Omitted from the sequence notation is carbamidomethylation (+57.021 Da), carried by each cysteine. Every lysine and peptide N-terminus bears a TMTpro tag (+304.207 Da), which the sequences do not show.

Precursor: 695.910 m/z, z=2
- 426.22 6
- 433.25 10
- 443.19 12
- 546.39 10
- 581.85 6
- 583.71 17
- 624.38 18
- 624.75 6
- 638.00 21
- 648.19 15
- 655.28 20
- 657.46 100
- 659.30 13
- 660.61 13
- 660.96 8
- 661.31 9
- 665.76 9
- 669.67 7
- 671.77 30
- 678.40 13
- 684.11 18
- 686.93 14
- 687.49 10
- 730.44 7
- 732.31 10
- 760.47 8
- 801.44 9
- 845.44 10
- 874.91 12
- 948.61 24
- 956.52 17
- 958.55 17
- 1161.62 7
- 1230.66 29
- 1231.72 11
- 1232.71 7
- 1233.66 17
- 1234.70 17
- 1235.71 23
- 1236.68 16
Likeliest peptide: QLLAAFPGNR
Conf.: near certain
PTMs: only the fixed ones
Calculated monoisotopic mass: 1389.8053 Da
Matched intensity: 24%
From protein: NACHT domain-containing protein (KY5_7611, A0A291QLQ7)
Location: 366-375
Neutral mass: 1389.805 Da
Residues whose order the peaks leave open: P7-R10
Peak assignments: y4-NH3+ 426.22 | b1+ 433.25 | y4+ 443.19 | b2+ 546.39 | b3+ 659.30 | y6+ 661.31 | p-H2O++ 686.93 | b4+ 730.44 | y7+ 732.31 | b5+ 801.44 | y8+ 845.44 | b6+ 948.61 | y9+ 958.55

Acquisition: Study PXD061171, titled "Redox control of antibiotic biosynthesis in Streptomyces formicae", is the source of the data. The specimen is from Streptomyces formicae. Sample conditions: material: whole-cell biomass; medium: SFM agar; time: 5 days growth. Proteins were proteolysed with trypsin. Fragment spectra were generated by CID and measured on Orbitrap Eclipse. Low-resolution MS/MS; allow 0.5 m/z on fragment masses.